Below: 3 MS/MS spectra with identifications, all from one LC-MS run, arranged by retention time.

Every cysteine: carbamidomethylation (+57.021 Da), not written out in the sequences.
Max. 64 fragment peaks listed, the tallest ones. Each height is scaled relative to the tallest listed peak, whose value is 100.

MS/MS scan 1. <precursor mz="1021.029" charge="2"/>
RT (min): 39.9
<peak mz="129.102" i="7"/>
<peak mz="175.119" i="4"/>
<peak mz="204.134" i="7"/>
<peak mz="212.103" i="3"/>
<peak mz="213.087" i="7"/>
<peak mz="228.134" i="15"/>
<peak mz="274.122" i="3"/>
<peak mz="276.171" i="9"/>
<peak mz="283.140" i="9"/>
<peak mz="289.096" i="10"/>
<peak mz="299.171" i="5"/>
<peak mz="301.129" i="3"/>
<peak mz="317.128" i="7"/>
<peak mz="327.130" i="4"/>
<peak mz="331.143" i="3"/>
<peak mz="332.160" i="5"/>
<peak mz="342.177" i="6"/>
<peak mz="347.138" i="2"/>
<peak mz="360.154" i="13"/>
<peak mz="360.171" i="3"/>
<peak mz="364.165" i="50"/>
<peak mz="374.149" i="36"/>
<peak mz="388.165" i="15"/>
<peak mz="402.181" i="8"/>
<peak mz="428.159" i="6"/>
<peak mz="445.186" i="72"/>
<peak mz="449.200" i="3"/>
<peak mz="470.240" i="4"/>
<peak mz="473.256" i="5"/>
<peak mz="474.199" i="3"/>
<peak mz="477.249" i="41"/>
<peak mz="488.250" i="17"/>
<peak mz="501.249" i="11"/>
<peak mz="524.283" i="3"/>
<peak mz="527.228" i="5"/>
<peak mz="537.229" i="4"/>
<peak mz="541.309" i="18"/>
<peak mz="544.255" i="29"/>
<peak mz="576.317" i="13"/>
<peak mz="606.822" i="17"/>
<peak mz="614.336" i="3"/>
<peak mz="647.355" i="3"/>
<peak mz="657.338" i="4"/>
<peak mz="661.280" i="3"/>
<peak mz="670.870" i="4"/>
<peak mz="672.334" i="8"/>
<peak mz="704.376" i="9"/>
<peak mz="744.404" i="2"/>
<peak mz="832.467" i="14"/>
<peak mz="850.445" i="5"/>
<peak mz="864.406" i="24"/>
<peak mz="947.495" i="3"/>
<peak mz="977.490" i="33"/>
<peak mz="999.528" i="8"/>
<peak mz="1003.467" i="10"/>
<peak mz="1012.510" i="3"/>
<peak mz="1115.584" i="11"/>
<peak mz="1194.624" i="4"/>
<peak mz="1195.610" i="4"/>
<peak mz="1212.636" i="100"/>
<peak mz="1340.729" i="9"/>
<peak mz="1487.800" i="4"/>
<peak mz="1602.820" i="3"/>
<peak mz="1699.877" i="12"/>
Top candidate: [+43.0058]-ALNPDFKPPADYKPPATR
Confidence: 99%
Annotated peaks:
<peak mz="129.102" i="7"/> [unknown]
<peak mz="175.119" i="4"/> [y1]
<peak mz="204.134" i="7"/> [unknown]
<peak mz="212.103" i="3"/> [unknown]
<peak mz="213.087" i="7"/> [unknown]
<peak mz="228.134" i="15"/> [b2]
<peak mz="274.122" i="3"/> [unknown]
<peak mz="276.171" i="9"/> [unknown]
<peak mz="283.140" i="9"/> [unknown]
<peak mz="289.096" i="10"/> [unknown]
<peak mz="299.171" i="5"/> [unknown]
<peak mz="301.129" i="3"/> [unknown]
<peak mz="317.128" i="7"/> [unknown]
<peak mz="327.130" i="4"/> [internal-NPD]
<peak mz="331.143" i="3"/> [unknown]
<peak mz="332.160" i="5"/> [unknown]
<peak mz="342.177" i="6"/> [b3]
<peak mz="347.138" i="2"/> [unknown]
<peak mz="360.154" i="13"/> [internal-PDF]
<peak mz="360.171" i="3"/> [unknown]
<peak mz="364.165" i="50"/> [unknown]
<peak mz="374.149" i="36"/> [unknown]
<peak mz="388.165" i="15"/> [unknown]
<peak mz="402.181" i="8"/> [unknown]
<peak mz="428.159" i="6"/> [unknown]
<peak mz="445.186" i="72"/> [unknown]
<peak mz="449.200" i="3"/> [unknown]
<peak mz="470.240" i="4"/> [unknown]
<peak mz="473.256" i="5"/> [unknown]
<peak mz="474.199" i="3"/> [internal-NPDF]
<peak mz="477.249" i="41"/> [unknown]
<peak mz="488.250" i="17"/> [internal-PDFK]
<peak mz="501.249" i="11"/> [unknown]
<peak mz="524.283" i="3"/> [y5-NH3]
<peak mz="527.228" i="5"/> [unknown]
<peak mz="537.229" i="4"/> [b5-NH3]
<peak mz="541.309" i="18"/> [y5]
<peak mz="544.255" i="29"/> [unknown]
<peak mz="576.317" i="13"/> [unknown]
<peak mz="606.822" i="17"/> [y11 2+]
<peak mz="614.336" i="3"/> [unknown]
<peak mz="647.355" i="3"/> [unknown]
<peak mz="657.338" i="4"/> [unknown]
<peak mz="661.280" i="3"/> [unknown]
<peak mz="670.870" i="4"/> [y12 2+]
<peak mz="672.334" i="8"/> [internal-PPADYK]
<peak mz="704.376" i="9"/> [unknown]
<peak mz="744.404" i="2"/> [y13 2+]
<peak mz="832.467" i="14"/> [y7]
<peak mz="850.445" i="5"/> [y15 2+]
<peak mz="864.406" i="24"/> [unknown]
<peak mz="947.495" i="3"/> [y8]
<peak mz="977.490" i="33"/> [unknown]
<peak mz="999.528" i="8"/> [unknown]
<peak mz="1003.467" i="10"/> [unknown]
<peak mz="1012.510" i="3"/> [parent-NH3 2+]
<peak mz="1115.584" i="11"/> [y10]
<peak mz="1194.624" i="4"/> [y11-H2O]
<peak mz="1195.610" i="4"/> [y11-NH3]
<peak mz="1212.636" i="100"/> [y11]
<peak mz="1340.729" i="9"/> [y12]
<peak mz="1487.800" i="4"/> [y13]
<peak mz="1602.820" i="3"/> [y14]
<peak mz="1699.877" i="12"/> [y15]

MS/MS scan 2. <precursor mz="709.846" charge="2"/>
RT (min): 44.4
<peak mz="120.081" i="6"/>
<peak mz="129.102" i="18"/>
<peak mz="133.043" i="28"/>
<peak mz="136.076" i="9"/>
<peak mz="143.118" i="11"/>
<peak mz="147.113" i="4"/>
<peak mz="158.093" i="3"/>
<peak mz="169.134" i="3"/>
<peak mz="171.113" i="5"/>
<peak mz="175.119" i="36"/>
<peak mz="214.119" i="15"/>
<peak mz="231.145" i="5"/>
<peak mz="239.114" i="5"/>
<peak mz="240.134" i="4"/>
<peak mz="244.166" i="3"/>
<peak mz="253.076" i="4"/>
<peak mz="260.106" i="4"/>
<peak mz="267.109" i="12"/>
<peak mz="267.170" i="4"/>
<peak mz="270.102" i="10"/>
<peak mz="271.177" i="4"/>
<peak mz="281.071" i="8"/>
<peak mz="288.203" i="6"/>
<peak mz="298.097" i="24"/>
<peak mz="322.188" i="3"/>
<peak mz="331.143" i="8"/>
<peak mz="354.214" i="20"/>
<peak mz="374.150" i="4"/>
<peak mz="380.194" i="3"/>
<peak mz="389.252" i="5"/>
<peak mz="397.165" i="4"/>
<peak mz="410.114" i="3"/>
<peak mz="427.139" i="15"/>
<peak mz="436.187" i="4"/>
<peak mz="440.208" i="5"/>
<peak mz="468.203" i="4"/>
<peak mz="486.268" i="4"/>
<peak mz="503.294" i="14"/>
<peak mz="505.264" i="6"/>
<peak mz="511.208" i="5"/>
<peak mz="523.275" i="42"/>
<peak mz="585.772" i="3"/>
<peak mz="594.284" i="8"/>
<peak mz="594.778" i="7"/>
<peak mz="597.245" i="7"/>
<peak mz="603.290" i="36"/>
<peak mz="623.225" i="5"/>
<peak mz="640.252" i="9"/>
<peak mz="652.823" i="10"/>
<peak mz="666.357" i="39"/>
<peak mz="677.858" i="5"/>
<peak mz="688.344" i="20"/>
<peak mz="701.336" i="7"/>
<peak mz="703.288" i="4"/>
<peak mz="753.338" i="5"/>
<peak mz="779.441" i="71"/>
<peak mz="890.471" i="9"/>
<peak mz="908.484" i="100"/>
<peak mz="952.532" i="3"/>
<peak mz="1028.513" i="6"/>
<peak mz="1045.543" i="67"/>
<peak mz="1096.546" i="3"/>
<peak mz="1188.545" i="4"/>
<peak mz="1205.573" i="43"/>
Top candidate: [+43.0058]-AVCHELYNTIR
Confidence: 99%
Annotated peaks:
<peak mz="120.081" i="6"/> [unknown]
<peak mz="129.102" i="18"/> [unknown]
<peak mz="133.043" i="28"/> [imm(C(cam))]
<peak mz="136.076" i="9"/> [imm(Y)]
<peak mz="143.118" i="11"/> [unknown]
<peak mz="147.113" i="4"/> [unknown]
<peak mz="158.093" i="3"/> [y1-NH3]
<peak mz="169.134" i="3"/> [unknown]
<peak mz="171.113" i="5"/> [unknown]
<peak mz="175.119" i="36"/> [y1]
<peak mz="214.119" i="15"/> [b2]
<peak mz="231.145" i="5"/> [unknown]
<peak mz="239.114" i="5"/> [internal-HE-CO]
<peak mz="240.134" i="4"/> [unknown]
<peak mz="244.166" i="3"/> [unknown]
<peak mz="253.076" i="4"/> [unknown]
<peak mz="260.106" i="4"/> [internal-VC]
<peak mz="267.109" i="12"/> [internal-HE]
<peak mz="267.170" i="4"/> [unknown]
<peak mz="270.102" i="10"/> [internal-CH-CO]
<peak mz="271.177" i="4"/> [y2-NH3]
<peak mz="281.071" i="8"/> [unknown]
<peak mz="288.203" i="6"/> [y2]
<peak mz="298.097" i="24"/> [internal-CH]
<peak mz="322.188" i="3"/> [unknown]
<peak mz="331.143" i="8"/> [unknown]
<peak mz="354.214" i="20"/> [unknown]
<peak mz="374.150" i="4"/> [b3]
<peak mz="380.194" i="3"/> [internal-HEL]
<peak mz="389.252" i="5"/> [y3]
<peak mz="397.165" i="4"/> [internal-VCH]
<peak mz="410.114" i="3"/> [unknown]
<peak mz="427.139" i="15"/> [internal-CHE]
<peak mz="436.187" i="4"/> [unknown]
<peak mz="440.208" i="5"/> [unknown]
<peak mz="468.203" i="4"/> [unknown]
<peak mz="486.268" i="4"/> [y4-NH3]
<peak mz="503.294" i="14"/> [y4]
<peak mz="505.264" i="6"/> [unknown]
<peak mz="511.208" i="5"/> [b4]
<peak mz="523.275" i="42"/> [y8 2+]
<peak mz="585.772" i="3"/> [unknown]
<peak mz="594.284" i="8"/> [y9-H2O 2+]
<peak mz="594.778" i="7"/> [y9-NH3 2+]
<peak mz="597.245" i="7"/> [unknown]
<peak mz="603.290" i="36"/> [y9 2+]
<peak mz="623.225" i="5"/> [unknown]
<peak mz="640.252" i="9"/> [b5]
<peak mz="652.823" i="10"/> [y10 2+]
<peak mz="666.357" i="39"/> [y5]
<peak mz="677.858" i="5"/> [unknown]
<peak mz="688.344" i="20"/> [unknown]
<peak mz="701.336" i="7"/> [parent-NH3 2+]
<peak mz="703.288" i="4"/> [unknown]
<peak mz="753.338" i="5"/> [b6]
<peak mz="779.441" i="71"/> [y6]
<peak mz="890.471" i="9"/> [y7-H2O]
<peak mz="908.484" i="100"/> [y7]
<peak mz="952.532" i="3"/> [unknown]
<peak mz="1028.513" i="6"/> [y8-NH3]
<peak mz="1045.543" i="67"/> [y8]
<peak mz="1096.546" i="3"/> [unknown]
<peak mz="1188.545" i="4"/> [y9-NH3]
<peak mz="1205.573" i="43"/> [y9]

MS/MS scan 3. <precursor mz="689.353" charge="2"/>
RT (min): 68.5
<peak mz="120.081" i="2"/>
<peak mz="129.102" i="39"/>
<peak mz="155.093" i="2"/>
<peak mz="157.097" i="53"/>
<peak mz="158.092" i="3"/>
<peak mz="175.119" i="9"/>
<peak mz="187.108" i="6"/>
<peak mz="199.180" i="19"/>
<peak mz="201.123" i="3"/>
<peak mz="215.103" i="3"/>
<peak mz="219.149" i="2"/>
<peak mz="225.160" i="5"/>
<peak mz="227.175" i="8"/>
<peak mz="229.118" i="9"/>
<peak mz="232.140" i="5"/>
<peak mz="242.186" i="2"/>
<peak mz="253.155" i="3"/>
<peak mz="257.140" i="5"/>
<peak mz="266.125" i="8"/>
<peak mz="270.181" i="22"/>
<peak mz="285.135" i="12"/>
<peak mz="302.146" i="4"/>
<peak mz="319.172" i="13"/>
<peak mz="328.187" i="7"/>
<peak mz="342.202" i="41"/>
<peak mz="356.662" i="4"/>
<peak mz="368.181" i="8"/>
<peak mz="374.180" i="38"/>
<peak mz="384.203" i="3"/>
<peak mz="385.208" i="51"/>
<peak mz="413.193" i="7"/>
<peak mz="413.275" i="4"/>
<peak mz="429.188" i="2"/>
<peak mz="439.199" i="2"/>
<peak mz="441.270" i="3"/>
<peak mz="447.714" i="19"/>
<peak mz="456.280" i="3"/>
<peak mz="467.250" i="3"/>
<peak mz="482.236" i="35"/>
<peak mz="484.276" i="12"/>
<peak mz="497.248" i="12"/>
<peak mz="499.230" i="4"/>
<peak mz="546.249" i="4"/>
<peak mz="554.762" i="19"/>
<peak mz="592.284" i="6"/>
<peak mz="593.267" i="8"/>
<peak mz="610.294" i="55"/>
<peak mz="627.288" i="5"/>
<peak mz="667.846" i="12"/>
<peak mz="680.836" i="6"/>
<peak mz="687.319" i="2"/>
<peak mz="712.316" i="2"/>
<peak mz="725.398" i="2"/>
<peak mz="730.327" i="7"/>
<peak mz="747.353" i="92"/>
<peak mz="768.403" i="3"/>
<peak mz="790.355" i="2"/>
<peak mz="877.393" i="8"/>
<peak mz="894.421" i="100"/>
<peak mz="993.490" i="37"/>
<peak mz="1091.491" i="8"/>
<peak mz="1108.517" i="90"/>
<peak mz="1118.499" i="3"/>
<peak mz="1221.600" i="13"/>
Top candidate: [+43.0058]-LIDVFHQYSGR
Confidence: 99%
Annotated peaks:
<peak mz="120.081" i="2"/> [imm(F)]
<peak mz="129.102" i="39"/> [a1]
<peak mz="155.093" i="2"/> [unknown]
<peak mz="157.097" i="53"/> [b1]
<peak mz="158.092" i="3"/> [y1-NH3]
<peak mz="175.119" i="9"/> [y1]
<peak mz="187.108" i="6"/> [internal-DV-CO]
<peak mz="199.180" i="19"/> [unknown]
<peak mz="201.123" i="3"/> [internal-ID-CO]
<peak mz="215.103" i="3"/> [internal-DV]
<peak mz="219.149" i="2"/> [unknown]
<peak mz="225.160" i="5"/> [unknown]
<peak mz="227.175" i="8"/> [unknown]
<peak mz="229.118" i="9"/> [internal-ID]
<peak mz="232.140" i="5"/> [y2]
<peak mz="242.186" i="2"/> [a2]
<peak mz="253.155" i="3"/> [unknown]
<peak mz="257.140" i="5"/> [internal-FH-CO]
<peak mz="266.125" i="8"/> [internal-HQ]
<peak mz="270.181" i="22"/> [b2]
<peak mz="285.135" i="12"/> [internal-FH]
<peak mz="302.146" i="4"/> [y3-NH3]
<peak mz="319.172" i="13"/> [y3]
<peak mz="328.187" i="7"/> [internal-IDV]
<peak mz="342.202" i="41"/> [unknown]
<peak mz="356.662" i="4"/> [unknown]
<peak mz="368.181" i="8"/> [unknown]
<peak mz="374.180" i="38"/> [y6 2+]
<peak mz="384.203" i="3"/> [internal-VFH]
<peak mz="385.208" i="51"/> [b3]
<peak mz="413.193" i="7"/> [internal-FHQ]
<peak mz="413.275" i="4"/> [unknown]
<peak mz="429.188" i="2"/> [internal-HQY]
<peak mz="439.199" i="2"/> [y7-NH3 2+]
<peak mz="441.270" i="3"/> [unknown]
<peak mz="447.714" i="19"/> [y7 2+]
<peak mz="456.280" i="3"/> [a4]
<peak mz="467.250" i="3"/> [unknown]
<peak mz="482.236" i="35"/> [y4]
<peak mz="484.276" i="12"/> [b4]
<peak mz="497.248" i="12"/> [y8 2+]
<peak mz="499.230" i="4"/> [internal-DVFH]
<peak mz="546.249" i="4"/> [y9-NH3 2+]
<peak mz="554.762" i="19"/> [y9 2+]
<peak mz="592.284" i="6"/> [y5-H2O]
<peak mz="593.267" i="8"/> [y5-NH3]
<peak mz="610.294" i="55"/> [y5]
<peak mz="627.288" i="5"/> [unknown]
<peak mz="667.846" i="12"/> [unknown]
<peak mz="680.836" i="6"/> [parent-NH3 2+]
<peak mz="687.319" i="2"/> [unknown]
<peak mz="712.316" i="2"/> [unknown]
<peak mz="725.398" i="2"/> [unknown]
<peak mz="730.327" i="7"/> [y6-NH3]
<peak mz="747.353" i="92"/> [y6]
<peak mz="768.403" i="3"/> [b6]
<peak mz="790.355" i="2"/> [unknown]
<peak mz="877.393" i="8"/> [y7-NH3]
<peak mz="894.421" i="100"/> [y7]
<peak mz="993.490" i="37"/> [y8]
<peak mz="1091.491" i="8"/> [y9-NH3]
<peak mz="1108.517" i="90"/> [y9]
<peak mz="1118.499" i="3"/> [unknown]
<peak mz="1221.600" i="13"/> [y10]

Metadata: organism=Homo sapiens. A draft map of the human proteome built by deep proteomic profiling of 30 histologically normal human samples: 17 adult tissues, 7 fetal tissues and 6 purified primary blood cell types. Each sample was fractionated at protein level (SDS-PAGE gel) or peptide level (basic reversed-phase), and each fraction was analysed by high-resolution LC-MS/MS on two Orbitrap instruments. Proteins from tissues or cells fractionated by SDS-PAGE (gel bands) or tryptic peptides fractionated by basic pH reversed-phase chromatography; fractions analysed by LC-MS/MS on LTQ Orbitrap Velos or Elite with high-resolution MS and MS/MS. Conditions of this sample: clinical group: histologically normal; time: adult; material: natural killer cells; extract: basic reversed-phase peptide fractionation; method: basic reversed-phase fractionation, LTQ Orbitrap Elite; fraction: 12. Fragmentation = HCD.